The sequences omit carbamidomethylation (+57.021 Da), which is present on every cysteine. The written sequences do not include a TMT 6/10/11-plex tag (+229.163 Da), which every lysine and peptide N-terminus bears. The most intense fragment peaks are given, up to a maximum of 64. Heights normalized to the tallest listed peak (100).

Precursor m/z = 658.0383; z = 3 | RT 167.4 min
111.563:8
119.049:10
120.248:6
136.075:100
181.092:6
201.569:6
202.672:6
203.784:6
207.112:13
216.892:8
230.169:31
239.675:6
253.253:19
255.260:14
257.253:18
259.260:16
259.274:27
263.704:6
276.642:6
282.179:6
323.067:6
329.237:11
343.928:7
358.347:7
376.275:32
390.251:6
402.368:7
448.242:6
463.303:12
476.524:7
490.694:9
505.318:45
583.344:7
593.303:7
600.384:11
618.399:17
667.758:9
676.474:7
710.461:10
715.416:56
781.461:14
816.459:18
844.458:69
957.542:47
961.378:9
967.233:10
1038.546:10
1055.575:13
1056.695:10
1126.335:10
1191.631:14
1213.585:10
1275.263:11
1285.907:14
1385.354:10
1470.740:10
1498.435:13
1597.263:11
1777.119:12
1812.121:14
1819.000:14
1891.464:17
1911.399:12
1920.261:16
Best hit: VLGTDELYAYIEK (confidence 99%)
Calculated monoisotopic mass: 1971.0970 Da | Mass error: -2.0 ppm | Intensity explained: 47% | Backbone bonds with an ion: 9 of 12 | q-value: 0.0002 | Precursor neutral mass: 1971.093 Da | Order taken from the database: L2-T4, Y8-A9
Peak identities:
- 136.075: immonium Y
- 230.169: cleaved tag
- 329.237: b1
- 376.275: y1
- 505.318: y2
- 600.384: b4
- 618.399: y3
- 715.416: b5
- 781.461: y4
- 816.459: a6
- 844.458: b6
- 957.542: b7
- 1191.631: b9

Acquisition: This sample is of Mytilus galloprovincialis origin. Recorded for this sample: material: oocytes; multiplexed conditions: seawater control, DMSO 1.5 M, ethylene glycol 1.5 M, each cryoprotectant with flash freezing or monitored slow freezing; fraction: 5. The proteins underwent trypsin digestion. Data acquired on LTQ Orbitrap Elite.